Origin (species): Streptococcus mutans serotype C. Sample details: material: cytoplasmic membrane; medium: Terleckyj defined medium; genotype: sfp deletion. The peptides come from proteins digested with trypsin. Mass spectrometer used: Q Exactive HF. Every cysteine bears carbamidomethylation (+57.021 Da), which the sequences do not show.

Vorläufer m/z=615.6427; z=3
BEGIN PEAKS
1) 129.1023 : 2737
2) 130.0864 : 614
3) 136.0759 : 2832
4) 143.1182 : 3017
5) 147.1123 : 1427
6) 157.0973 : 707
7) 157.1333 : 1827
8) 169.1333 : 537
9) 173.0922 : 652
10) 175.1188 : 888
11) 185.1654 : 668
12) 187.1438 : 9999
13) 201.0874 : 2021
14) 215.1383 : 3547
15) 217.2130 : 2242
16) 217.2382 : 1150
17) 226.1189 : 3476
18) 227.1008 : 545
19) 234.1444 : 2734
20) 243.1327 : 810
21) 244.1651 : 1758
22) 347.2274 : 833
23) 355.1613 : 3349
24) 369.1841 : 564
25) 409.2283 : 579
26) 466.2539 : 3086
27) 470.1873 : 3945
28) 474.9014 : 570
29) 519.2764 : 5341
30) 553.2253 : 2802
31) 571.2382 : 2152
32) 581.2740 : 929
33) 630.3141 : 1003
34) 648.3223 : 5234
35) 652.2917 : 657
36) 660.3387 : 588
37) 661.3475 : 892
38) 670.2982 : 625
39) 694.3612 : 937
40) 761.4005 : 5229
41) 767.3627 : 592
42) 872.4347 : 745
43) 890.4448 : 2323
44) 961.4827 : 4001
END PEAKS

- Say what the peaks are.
  y1 147.1123; y2 234.1444; y3 347.2274; y5 519.2764; y6 648.3223; y7 761.4005; y8 890.4448; y9 961.4827; y14++ 767.3627; y16++ 872.4347; b2 215.1383; y1-H2O 129.1023; y1-NH3 130.0864; y6-H2O 630.3141; a2 187.1438; internal-AE-CO 173.0922; internal-AE 201.0874; internal-PQ 226.1189; internal-EL 243.1327; internal-PQE 355.1613; internal-PQED 470.1873; internal-PQEDT 571.2382; internal-PQEDTV 670.2982

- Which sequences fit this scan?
  TLPQEDTVAELEGDLSK - 0.99

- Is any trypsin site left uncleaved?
  No, none.

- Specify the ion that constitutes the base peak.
  The ion a2 accounts for m/z 187.1438: the first 2 residues (TL), charge 1+, minus CO.

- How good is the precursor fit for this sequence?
  From the calculated m/z, 615.6423, an error of +0.6 ppm follows.

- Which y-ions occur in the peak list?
  y1, y2, y3, y5, y6, y7, y8, y9, y14 and y16.